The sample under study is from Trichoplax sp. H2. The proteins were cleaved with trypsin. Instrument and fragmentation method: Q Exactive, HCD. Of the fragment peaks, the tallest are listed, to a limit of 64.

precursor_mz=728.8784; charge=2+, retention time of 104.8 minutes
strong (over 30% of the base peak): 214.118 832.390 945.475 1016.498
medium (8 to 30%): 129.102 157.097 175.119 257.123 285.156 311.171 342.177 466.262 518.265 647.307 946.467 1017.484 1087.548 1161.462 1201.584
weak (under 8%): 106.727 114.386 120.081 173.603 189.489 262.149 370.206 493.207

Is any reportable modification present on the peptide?
The answer is no.

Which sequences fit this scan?
GVVNAALGQEQQSR (99%)

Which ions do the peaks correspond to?
- a2+, 129.102
- b2+, 157.097
- y1+, 175.119
- internal VN, 214.118
- internal QQ, 257.123
- y2+, 262.149
- internal VNA, 285.156
- b4+, 370.206
- y4+, 518.265
- y5+, 647.307
- y7+, 832.390
- y8+, 945.475
- y9+, 1016.498
- y10+, 1087.548
- y11+, 1201.584

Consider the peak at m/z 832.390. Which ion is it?
The peak at m/z 832.390 comes from y7+, that is, the last 7 residues (GQEQQSR), charge 1+.

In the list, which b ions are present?
b2 and b4.